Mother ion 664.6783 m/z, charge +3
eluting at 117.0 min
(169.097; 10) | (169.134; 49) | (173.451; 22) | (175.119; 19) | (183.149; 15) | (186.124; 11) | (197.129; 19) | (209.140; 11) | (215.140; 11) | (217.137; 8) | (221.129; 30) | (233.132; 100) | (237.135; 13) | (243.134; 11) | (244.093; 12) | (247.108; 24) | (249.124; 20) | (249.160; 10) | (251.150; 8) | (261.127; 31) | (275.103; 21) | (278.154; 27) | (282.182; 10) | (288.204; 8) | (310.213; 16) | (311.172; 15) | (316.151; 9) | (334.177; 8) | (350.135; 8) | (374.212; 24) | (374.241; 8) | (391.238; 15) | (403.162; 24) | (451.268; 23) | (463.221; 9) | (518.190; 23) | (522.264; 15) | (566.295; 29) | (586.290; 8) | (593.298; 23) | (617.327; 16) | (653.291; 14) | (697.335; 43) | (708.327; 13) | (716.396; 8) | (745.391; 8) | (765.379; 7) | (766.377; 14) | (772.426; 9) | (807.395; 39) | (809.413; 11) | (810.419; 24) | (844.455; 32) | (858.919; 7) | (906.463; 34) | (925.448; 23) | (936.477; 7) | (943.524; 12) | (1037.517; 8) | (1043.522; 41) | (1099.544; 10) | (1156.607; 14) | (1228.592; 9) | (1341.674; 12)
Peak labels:
278.154: y2 +MK
391.238: y3 +L
593.298: y5 +SD
708.327: y6 +D
807.395: y7 +V
906.463: y8 +V
1043.522: y9 +H
522.264: y9++
1156.607: y10 +I
745.391: y13++ +YGL
261.127: b2 +M(+15.99)L
374.212: b3 +L
197.129: b2-CH4SO
310.213: b3-CH4SO
772.426: b7-CH4SO
233.132: a2
316.151: internal SDL
334.177: internal YGL
350.135: internal EYG
463.221: internal LEYG
Sequence: M(+15.99)LLEYGLIHVVDSDLMK (99%)
Calculated mass: 1991.0108 Da; Precursor error: +1.2 ppm; Protein match: Methyltransferase domain protein (HMPREF0397_0624, D5RBN9); Residues: 248-264; Species: Fusobacterium nucleatum; Neutral mass: 1991.013 Da

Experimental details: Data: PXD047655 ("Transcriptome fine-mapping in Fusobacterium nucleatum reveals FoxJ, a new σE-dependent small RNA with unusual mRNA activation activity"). Sample species: Fusobacterium nucleatum subsp. nucleatum ATCC 23726. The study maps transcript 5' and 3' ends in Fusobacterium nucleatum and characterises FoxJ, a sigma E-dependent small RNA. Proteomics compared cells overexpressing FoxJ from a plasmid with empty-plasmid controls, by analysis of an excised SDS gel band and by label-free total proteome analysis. Sample details: strain: ATCC 23726; material: cells; genome: NZ_CP028109.1. Digested with trypsin. Fragmentation by HCD; spectra measured on Orbitrap Fusion.